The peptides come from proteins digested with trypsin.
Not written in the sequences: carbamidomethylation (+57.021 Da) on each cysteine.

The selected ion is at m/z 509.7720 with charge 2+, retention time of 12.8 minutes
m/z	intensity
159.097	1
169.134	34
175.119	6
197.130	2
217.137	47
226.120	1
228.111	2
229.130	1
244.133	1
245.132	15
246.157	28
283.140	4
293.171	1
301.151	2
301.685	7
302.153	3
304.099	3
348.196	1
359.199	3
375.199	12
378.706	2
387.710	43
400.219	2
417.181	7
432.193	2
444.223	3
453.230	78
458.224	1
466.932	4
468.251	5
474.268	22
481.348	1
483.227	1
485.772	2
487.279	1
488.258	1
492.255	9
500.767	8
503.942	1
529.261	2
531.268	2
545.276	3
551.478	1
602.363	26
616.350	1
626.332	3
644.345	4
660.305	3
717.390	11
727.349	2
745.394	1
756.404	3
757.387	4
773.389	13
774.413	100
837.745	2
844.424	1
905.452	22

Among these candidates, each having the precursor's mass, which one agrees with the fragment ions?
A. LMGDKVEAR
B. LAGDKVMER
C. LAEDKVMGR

A, namely LMGDKVEAR. Number of matched b and y ions: 19 for A, 4 for B and 4 for C.

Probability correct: 0.99
Fragment ions: 774.413 = y7, 453.230 = y8(2+), 217.137 = a2, 387.710 = y7(2+), 246.157 = y2, 602.363 = y5, 905.452 = y8, 474.268 = y4, 245.132 = b2, 773.389 = b7, 375.199 = y3, 717.390 = y6, 500.767 = prec-H2O(2+), 417.181 = b4, 301.685 = y5(2+), 175.119 = y1, 644.345 = b6, 757.387 = y7-NH3, 302.153 = b3, 359.199 = y6(2+), 444.223 = y8-H2O(2+), 545.276 = b5, 756.404 = y7-H2O, 626.332 = b6-H2O, 378.706 = y7-H2O(2+), 432.193 = int MGDK, 301.151 = int GDK, 400.219 = int GDKV, 844.424 = b8, 229.130 = y2-NH3, 293.171 = y5-NH3(2+), 745.394 = a7, 616.350 = a6